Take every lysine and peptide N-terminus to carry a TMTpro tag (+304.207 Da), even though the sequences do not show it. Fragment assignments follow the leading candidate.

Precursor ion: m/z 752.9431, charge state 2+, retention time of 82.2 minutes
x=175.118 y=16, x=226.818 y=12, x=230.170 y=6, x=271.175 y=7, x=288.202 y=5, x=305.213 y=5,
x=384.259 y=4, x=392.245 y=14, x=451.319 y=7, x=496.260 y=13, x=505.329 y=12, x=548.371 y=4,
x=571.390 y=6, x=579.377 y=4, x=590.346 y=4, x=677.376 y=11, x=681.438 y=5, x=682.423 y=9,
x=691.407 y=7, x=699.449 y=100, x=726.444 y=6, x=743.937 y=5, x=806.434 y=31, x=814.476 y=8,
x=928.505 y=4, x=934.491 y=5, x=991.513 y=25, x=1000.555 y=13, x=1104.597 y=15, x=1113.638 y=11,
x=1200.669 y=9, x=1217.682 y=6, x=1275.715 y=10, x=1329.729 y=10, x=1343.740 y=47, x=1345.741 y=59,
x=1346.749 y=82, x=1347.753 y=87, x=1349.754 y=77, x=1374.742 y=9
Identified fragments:
  699.45 y6
  806.43 b4
  991.51 b6
  175.12 y1
  1104.60 b7
  392.25 b1
  1000.56 y8
  505.33 b2
  1113.64 y9
  682.42 y6-NH3
  814.48 y7
  691.41 b3
  271.18 y2-NH3
  1217.68 b8
  571.39 y5
  743.94 precursor-H2O 2+
  305.21 tag ion
  934.49 b5
  288.20 y2
  384.26 y3-NH3
Candidate peptides:
#1 SLWDQGIILR | almost certain, 99%
Modifications: only the fixed ones
Chemical formula: C63[13C]7H114N16[15N]2O18
Mass error: -1.2 ppm
Share of listed intensity explained: 40%
Cleavages seen: 9 of 9
Measured neutral mass: 1503.872 Da

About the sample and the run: Enzymatic digestion was performed using trypsin. The data come from Orbitrap Fusion Lumos.